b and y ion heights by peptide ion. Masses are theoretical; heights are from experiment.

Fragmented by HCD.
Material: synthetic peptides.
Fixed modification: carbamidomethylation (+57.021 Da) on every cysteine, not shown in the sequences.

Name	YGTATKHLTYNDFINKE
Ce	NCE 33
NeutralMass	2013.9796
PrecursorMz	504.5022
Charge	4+
mz	Intensity	assignment
973.510	118	b9
872.462	140	b8
765.378	32	y6
759.378	43	b7
756.859	32	b13^2
683.325	999	b12^2
650.351	150	y5
625.812	150	b11^2
568.790	97	b10^2
503.282	827	y4
487.259	183	b9^2
455.886	32	b12^3
436.735	43	b8^2
390.198	892	y3
380.193	21	b7^2
325.679	54	y5^2
322.140	118	b3
276.155	505	y2
252.145	97	y4^2
221.092	204	b2
148.060	580	y1

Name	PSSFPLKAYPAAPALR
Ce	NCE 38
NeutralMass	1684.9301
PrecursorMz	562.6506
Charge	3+
mz	Intensity	assignment
1267.752	40	y12
1170.699	30	y11
1057.615	80	y10
991.525	20	b9
929.520	280	y9
858.483	210	y8
828.461	30	b8
794.946	20	y15^2
757.424	30	b7
707.914	10	y13^2
695.420	999	y7
634.380	40	y12^2
629.329	30	b6
598.367	290	y6
529.311	40	y10^2
527.330	230	y5
516.245	40	b5
456.293	380	y4
429.745	10	y8^2
419.193	100	b4
414.734	30	b8^2
359.240	40	y3
348.214	120	y7^2
288.203	20	y2
272.124	90	b3
228.650	50	y4^2
185.092	120	b2
175.119	170	y1

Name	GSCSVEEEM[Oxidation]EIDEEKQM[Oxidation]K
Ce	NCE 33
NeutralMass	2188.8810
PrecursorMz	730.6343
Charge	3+
mz	Intensity	assignment
1699.704	32	y13
1570.661	32	y12
1441.619	64	y11
1312.576	86	y10
1165.541	236	y9
1036.498	387	y8
1023.421	43	y16^2
943.406	301	y15^2
923.414	999	y7
899.890	215	y14^2
850.355	580	y13^2
808.387	430	y6
785.834	258	y12^2
721.313	247	y11^2
679.344	333	y5
656.792	183	y10^2
583.274	64	y9^2
550.302	408	y4
518.753	97	y8^2
491.192	54	b5
462.211	86	y7^2
422.207	269	y3
404.697	32	y6^2
392.123	97	b4
305.091	193	b3
294.148	430	y2
275.655	32	y4^2
147.113	193	y1
145.061	365	b2

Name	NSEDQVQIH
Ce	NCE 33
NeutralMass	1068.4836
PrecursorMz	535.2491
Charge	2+
mz	Intensity	assignment
955.448	130	y8
868.416	360	y7
739.373	769	y6
624.346	170	y5
574.210	30	b5
496.288	519	y4
446.152	70	b4
434.712	30	y7^2
397.219	519	y3
370.190	30	y6^2
331.125	180	b3
269.161	639	y2
202.082	460	b2
156.077	999	y1